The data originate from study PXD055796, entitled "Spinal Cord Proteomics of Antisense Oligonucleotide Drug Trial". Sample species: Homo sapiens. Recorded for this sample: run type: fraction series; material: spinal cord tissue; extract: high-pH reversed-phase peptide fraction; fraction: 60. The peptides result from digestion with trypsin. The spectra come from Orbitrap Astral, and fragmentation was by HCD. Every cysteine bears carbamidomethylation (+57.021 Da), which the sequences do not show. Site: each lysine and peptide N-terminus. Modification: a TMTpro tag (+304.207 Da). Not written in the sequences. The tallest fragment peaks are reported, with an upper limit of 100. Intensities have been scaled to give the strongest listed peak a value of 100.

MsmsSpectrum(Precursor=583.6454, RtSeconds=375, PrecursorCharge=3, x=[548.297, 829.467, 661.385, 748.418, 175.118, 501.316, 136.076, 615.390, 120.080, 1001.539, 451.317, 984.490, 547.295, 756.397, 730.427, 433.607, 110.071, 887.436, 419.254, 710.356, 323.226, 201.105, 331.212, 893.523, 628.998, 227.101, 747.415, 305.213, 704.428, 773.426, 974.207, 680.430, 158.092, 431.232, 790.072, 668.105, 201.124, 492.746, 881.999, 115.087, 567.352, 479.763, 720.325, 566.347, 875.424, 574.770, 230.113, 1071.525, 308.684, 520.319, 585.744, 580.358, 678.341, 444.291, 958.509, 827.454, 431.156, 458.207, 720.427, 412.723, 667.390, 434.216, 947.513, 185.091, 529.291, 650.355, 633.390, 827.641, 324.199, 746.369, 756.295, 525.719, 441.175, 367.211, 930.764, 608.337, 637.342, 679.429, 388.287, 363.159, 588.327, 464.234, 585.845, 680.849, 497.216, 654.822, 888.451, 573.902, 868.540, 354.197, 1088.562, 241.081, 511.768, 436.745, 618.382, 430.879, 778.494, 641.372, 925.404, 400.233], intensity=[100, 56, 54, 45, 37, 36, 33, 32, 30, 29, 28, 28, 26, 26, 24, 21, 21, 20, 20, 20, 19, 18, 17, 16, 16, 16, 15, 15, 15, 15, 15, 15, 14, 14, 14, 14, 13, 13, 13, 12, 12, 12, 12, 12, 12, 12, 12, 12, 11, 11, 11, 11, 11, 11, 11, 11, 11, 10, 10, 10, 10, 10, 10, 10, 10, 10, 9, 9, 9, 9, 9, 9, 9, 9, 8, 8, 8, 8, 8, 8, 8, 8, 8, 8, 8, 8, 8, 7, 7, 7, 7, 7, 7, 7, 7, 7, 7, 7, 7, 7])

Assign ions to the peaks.
* 175.118 = y1
* 331.212 = y3
* 444.291 = y4
* 501.316 = y5
* 773.426 = y7
* 1001.539 = y9
* 1088.562 = y10
* 419.254 = b1
* 548.297 = b2
* 661.385 = b3
* 748.418 = b4
* 158.092 = y1-17
* 641.372 = y6-17
* 756.397 = y7-17
* 887.436 = y8-17
* 984.490 = y9-17
* 492.746 = y9-17(2+)
* 1071.525 = y10-17
* 827.454 = b5-18
* 958.509 = b6-18
* 633.390 = a3
* 720.427 = a4
* 305.213 = tag ion

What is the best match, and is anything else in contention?
NELSPMDR(cit)GLGVR
Confidence: good

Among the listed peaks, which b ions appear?
b1, b2, b3 and b4.

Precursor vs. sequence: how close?
Calc. m/z 583.6477, error -3.9 ppm.

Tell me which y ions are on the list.
y1, y3, y4, y5, y7, y9 and y10.

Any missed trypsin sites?
No, none.